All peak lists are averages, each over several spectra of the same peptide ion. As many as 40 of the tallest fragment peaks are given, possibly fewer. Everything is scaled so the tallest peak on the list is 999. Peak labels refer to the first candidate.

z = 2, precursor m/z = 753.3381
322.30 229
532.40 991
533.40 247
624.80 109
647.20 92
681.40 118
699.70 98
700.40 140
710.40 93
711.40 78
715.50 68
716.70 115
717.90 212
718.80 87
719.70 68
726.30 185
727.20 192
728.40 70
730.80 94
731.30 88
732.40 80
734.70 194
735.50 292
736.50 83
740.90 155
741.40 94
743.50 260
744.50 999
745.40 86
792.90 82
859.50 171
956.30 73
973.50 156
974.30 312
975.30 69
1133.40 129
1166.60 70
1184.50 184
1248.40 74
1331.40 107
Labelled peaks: 322.30 is y2 | 532.40 is y4 | 973.50 is y8 | 1133.40 is y9 | 1248.40 is y10 | 624.80 is y10^2+ | 681.40 is y11^2+ | 974.30 is b9 | 1184.50 is b11 | 1331.40 is b12 | 956.30 is b9-H2O | 1166.60 is b11-H2O | 647.20 is b6 or y5 | 859.50 is y7 or b8 | 975.30 is b9 isotope
Best candidate: GSLDC[Carbamidomethyl]NDPDPIFR [99%]
PTMs: carbamidomethylation on C5
Chemical formula: C63H96N18O23S
Theoretical neutral mass: 1504.6616 Da
Matched intensity: 41%
Bonds covered: 7 of 12
Protein match: Choline kinase (SPAC13G7.12c, Q10276)
Order not fixed by the main ion series: G1-S2, N6-D9, P10-I11

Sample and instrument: Taxon: Schizosaccharomyces pombe. Precursors were fragmented using CID. The fragment scans are low resolution (about ±0.5 m/z).